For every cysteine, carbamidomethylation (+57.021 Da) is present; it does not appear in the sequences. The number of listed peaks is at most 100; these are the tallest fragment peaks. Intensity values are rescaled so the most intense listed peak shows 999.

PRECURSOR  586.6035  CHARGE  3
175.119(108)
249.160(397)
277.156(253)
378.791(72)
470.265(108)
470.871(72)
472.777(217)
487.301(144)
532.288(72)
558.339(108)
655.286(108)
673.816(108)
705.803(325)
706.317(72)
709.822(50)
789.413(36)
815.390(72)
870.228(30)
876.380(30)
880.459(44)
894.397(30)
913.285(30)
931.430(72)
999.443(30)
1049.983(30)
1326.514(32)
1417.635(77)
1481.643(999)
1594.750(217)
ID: YLATTQM(ox)EPTDCRR (good, 90%)
Modifications: oxidation on M7
Formula: C71H116N22O26S2
Monoisotopic mass: 1756.7873 Da
Error: +0.8 ppm
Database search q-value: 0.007
Labelled peaks:
y1 175.119
y10^2 655.286
y11^2 705.803
y12 1481.643
y13 1594.750
b2 277.156
a2 249.160

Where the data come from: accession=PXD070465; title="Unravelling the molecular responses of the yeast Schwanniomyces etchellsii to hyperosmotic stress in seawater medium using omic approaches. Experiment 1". The sample: organism: Schwanniomyces etchellsii; strain: CECT 11406; material: yeast cells. Proteins were proteolysed with trypsin. Acquired on TripleTOF 6600+.